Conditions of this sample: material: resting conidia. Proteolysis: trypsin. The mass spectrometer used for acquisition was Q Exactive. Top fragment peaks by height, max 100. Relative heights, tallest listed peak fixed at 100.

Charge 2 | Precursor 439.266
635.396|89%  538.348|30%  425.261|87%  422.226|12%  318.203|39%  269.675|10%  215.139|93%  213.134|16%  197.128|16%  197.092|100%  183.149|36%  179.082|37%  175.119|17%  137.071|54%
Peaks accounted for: y1+ +R 175.119, y3+ +HI 425.261, y4+ +I 538.348, y4++ 269.675, y5+ +P 635.396, y5++ 318.203, a2+ 215.139
Top candidate: EIPIHIR
How sure: 98%
Explained intensity: 58%
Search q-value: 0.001
Protein match: Probable alpha/beta-glucosidase agdC (agdC, Q4WRH9)
Position in protein: 752-758
Observed mass: 876.517 Da